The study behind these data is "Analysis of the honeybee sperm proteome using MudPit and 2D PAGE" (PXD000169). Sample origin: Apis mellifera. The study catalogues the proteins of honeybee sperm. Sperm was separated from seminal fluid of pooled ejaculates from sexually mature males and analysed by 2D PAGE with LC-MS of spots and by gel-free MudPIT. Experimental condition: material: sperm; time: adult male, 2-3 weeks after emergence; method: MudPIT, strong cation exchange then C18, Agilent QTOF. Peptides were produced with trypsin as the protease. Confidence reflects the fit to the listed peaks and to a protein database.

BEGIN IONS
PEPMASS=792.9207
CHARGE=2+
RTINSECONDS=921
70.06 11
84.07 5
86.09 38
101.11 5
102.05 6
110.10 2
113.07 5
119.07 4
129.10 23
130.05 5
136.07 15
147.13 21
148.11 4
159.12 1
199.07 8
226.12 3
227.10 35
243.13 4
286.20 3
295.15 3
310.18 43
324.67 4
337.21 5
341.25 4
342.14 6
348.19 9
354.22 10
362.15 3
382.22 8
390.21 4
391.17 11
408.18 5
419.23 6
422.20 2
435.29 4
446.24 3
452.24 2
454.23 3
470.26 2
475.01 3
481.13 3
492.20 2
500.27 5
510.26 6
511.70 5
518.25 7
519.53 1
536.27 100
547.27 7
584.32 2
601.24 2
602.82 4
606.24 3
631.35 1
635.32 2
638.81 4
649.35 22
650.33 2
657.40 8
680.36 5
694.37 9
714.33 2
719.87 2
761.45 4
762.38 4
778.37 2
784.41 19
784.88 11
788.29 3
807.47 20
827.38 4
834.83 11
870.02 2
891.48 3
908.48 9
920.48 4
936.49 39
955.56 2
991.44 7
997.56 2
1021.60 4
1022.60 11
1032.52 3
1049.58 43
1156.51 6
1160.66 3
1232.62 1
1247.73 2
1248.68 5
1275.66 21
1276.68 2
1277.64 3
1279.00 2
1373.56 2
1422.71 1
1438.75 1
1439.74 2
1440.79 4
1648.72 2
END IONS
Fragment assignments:
310.18,y2
536.27,y4
649.35,y5
778.37,y6
891.48,y7
446.24,y7++
382.22,b4
694.37,b7
807.47,b8
936.49,b9
1049.58,b10
1275.66,b12
1438.75,b13
719.87,b13++
129.10,y1-H2O
422.20,y3-NH3
518.25,y4-H2O
631.35,y5-H2O
1032.52,b10-NH3
354.22,a4
908.48,a9
784.41,parent-NH3++
226.12,int(GPA)
227.10,int(PE)
243.13,int(LE)
470.26,int(NLEI)
70.06,imm(P)
86.09,imm(L/I)
101.11,imm(K)
102.05,imm(E)
136.07,imm(Y)
1276.68,b12 13C
1439.74,b13 13C
Best hit: RGPAPTNLEIPEYK
Assignment confidence: 0.99
Modifications: none; Monoisotopic mass: 1583.8308 Da; Intensity explained: 64%; Bonds covered: 7 of 13; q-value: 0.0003; Protein match: Cytochrome b-c1 complex subunit Rieske, mitochondrial (725527, A0A7M7IJU8); Position in protein: 205-218; Protein's organism: Apis mellifera; Precursor neutral mass: 1583.827 Da